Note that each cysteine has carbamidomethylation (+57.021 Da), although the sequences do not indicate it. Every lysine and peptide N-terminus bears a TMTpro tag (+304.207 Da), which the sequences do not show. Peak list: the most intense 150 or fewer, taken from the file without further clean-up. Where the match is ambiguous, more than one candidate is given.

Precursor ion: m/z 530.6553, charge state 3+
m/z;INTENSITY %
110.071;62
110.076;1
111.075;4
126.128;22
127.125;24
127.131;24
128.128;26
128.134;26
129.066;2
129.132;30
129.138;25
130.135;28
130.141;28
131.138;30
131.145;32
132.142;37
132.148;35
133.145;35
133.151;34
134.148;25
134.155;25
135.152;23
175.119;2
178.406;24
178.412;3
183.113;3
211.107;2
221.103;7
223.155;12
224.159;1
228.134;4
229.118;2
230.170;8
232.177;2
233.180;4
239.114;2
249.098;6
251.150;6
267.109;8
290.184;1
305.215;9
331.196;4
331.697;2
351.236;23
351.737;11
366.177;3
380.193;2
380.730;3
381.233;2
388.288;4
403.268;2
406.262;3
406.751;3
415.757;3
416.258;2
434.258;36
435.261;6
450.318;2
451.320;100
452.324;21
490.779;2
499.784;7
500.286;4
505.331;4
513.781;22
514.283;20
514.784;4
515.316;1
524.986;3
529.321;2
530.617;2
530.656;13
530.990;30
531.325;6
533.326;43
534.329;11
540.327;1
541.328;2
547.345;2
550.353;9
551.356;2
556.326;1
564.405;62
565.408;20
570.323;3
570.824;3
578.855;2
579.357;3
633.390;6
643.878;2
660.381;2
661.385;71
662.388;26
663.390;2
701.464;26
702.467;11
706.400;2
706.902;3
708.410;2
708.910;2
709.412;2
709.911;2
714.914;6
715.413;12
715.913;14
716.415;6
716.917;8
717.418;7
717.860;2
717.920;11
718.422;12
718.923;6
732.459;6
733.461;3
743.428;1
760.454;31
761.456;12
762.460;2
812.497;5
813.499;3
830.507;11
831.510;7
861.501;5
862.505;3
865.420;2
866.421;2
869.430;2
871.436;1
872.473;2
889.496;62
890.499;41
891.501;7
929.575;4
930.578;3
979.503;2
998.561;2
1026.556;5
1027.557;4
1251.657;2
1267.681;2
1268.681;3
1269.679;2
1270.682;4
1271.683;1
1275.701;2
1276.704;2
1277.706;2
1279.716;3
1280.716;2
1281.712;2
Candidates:
1) EVQVEHIK (99%)
Theoretical neutral mass: 1588.9434 Da
Error: +0.4 ppm
Explained intensity: 83%
Protein's organism: Homo sapiens
Neutral mass: 1588.944 Da
Peak identities: immonium H at 110.071 | immonium H isotope at 111.075 | reporter ion at 126.128 | reporter ion at 127.125 | reporter ion at 127.131 | reporter ion at 128.128 | reporter ion at 128.134 | reporter ion at 129.132 | reporter ion at 129.138 | reporter ion at 130.135 | reporter ion at 130.141 | reporter ion at 131.138 | reporter ion at 131.145 | reporter ion at 132.142 | reporter ion at 132.148 | reporter ion at 133.145 | reporter ion at 133.151 | reporter ion at 134.148 | reporter ion at 134.155 | reporter ion at 135.152 | int. VE-H2O at 211.107 | int. HI-CO at 223.155 | int. HI-CO isotope at 224.159 | int. VQ at 228.134 | int. VE at 229.118 | int. EH-CO at 239.114 | int. EH-H2O at 249.098 | int. HI at 251.150 | int. EH at 267.109 | intact tag at 305.215 | y3++ at 351.236 | y3++ isotope at 351.737 | int. VEH at 366.177 | int. EHI at 380.193 | a1 at 406.262 | y4-H2O++ at 406.751 | y4++ at 415.757 | y4++ isotope at 416.258 | b1 at 434.258 | b1 isotope at 435.261 | y1 at 451.320 | y1 isotope at 452.324 | a2 at 505.331 | b6++ at 513.781 | b6++ isotope at 514.283 | b6++ 2nd isotope at 514.784 | b2-H2O at 515.316 | precursor-NH3+++ at 524.986 | precursor+++ at 530.656 | b2 at 533.326 | b2 isotope at 534.329 | y2 at 564.405 | y2 isotope at 565.408 | b7++ at 570.323 | b7++ isotope at 570.824 | y7++ at 578.855 | a3 at 633.390 | b3 at 661.385 | b3 isotope at 662.388 | b3 2nd isotope at 663.390 | y3 at 701.464 | y3 isotope at 702.467 | a4 at 732.459 | a4 isotope at 733.461 | b4-NH3 at 743.428 | b4 at 760.454 | b4 isotope at 761.456 | b4 2nd isotope at 762.460 | y4-H2O at 812.497 | y4-H2O isotope at 813.499 | y4 at 830.507 | y4 isotope at 831.510 | a5 at 861.501 | a5 isotope at 862.505 | b5-NH3 at 872.473 | b5 at 889.496 | b5 isotope at 890.499 | b5 2nd isotope at 891.501 | y5 at 929.575 | y5 isotope at 930.578 | a6 at 998.561 | b6 at 1026.556 | b6 isotope at 1027.557

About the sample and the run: In terms of species, the sample is from Homo sapiens. Digestion protease: trypsin. Mass spectrometer Orbitrap Fusion Lumos, fragmentation HCD.